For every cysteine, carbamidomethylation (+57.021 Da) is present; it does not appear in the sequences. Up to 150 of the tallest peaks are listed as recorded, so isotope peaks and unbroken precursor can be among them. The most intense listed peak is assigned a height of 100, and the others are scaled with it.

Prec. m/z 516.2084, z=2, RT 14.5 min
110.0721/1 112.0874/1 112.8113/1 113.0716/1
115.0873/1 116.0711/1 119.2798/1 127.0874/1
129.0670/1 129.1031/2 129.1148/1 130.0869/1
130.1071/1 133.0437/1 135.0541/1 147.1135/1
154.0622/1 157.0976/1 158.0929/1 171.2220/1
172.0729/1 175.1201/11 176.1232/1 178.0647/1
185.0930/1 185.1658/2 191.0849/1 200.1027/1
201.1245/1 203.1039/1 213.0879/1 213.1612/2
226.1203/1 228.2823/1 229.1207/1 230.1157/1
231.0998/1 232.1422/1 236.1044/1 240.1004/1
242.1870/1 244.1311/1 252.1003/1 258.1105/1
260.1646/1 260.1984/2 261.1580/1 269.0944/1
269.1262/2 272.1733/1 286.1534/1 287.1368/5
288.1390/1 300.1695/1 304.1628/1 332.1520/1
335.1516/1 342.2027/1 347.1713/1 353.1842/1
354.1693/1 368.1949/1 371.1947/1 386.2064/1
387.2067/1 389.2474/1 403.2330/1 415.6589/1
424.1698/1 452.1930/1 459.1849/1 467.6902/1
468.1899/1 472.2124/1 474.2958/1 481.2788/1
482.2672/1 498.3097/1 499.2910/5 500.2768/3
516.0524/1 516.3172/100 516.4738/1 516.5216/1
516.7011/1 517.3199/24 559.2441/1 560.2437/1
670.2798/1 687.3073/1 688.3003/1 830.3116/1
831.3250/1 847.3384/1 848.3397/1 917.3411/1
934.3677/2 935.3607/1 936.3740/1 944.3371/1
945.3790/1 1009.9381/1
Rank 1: PSCQSHCR
Probability: 0.90
Precursor error: -4.9 ppm
Share of listed intensity explained: 12%
Cleavages seen: 7 of 7
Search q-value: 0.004
Measured neutral mass: 1030.402 Da
Peptide ends: one end was not made by the enzyme
Residues whose order the peaks leave open: none
Labelled peaks: y1 (175.1201), y7 (934.3677), y4 (559.2441), a2 (157.0976), y6 (847.3384), y5 (687.3073), y1-NH3 (158.0929), immonium R-NH3 (112.0874), immonium C(cam) (133.0437), y1 isotope (176.1232), immonium H (110.0721), b2 (185.0930), y2 (335.1516), y7++ (467.6902), y3 (472.2124), y6 isotope (848.3397), y4 isotope (560.2437), immonium R (129.1148), y7-NH3 (917.3411), y5-NH3 (670.2798), y6++ (424.1698), y7++ isotope (468.1899), y6-NH3 (830.3116), y6-NH3++ (415.6589)

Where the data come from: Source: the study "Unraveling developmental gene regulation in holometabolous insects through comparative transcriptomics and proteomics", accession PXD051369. Organism of origin: Bombyx mori. Conditions of this sample: material: whole animal; time: egg, freshly laid (white); stage: egg. Protease for the digest: trypsin. Recorded with HCD fragmentation (instrument: Orbitrap Exploris 480).